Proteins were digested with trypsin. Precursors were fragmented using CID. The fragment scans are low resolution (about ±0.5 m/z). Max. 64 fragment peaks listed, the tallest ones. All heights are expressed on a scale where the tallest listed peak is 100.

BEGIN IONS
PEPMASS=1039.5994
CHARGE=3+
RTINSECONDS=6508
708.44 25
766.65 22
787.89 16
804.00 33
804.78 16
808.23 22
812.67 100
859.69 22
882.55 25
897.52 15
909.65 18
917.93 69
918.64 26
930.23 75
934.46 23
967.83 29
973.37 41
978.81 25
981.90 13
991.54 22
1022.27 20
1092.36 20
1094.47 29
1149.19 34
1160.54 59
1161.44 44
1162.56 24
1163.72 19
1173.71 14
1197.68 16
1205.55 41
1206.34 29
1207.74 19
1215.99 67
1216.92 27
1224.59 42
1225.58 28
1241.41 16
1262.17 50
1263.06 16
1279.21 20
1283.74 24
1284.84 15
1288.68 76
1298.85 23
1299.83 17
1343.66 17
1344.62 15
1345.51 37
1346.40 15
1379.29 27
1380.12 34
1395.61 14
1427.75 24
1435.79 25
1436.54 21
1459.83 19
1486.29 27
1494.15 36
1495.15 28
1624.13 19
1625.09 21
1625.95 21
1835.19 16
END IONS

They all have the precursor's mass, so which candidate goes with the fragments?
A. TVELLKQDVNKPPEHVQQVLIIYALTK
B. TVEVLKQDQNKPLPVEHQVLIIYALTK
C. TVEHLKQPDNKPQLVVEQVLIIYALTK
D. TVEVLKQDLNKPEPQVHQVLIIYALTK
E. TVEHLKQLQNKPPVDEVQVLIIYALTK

Answer B: TVEVLKQDQNKPLPVEHQVLIIYALTK. Matched fragment ions of the b and y series: 12 for A, 23 for B, 11 for C, 17 for D and 10 for E.

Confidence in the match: 99%
Explained peaks: 708.44 [y6]; 934.46 [y8]; 1298.85 [y11]; 1427.75 [y12]; 1624.13 [y14]; 812.67 [y14++]; 917.93 [y16++]; 981.90 [y17++]; 1160.54 [y20++]; 1224.59 [y21++]; 1288.68 [y22++]; 930.23 [y24+++]; 1283.74 [b11]; 978.81 [b17++]; 1092.36 [b19++]; 1205.55 [b21++]; 804.00 [b21+++]; 1262.17 [b22++]; 1343.66 [b23++]; 1435.79 [b25++]; 1486.29 [b26++]; 1284.84 [b11 isotope]; 1299.83 [y11 isotope]; 1625.09 [y14 isotope]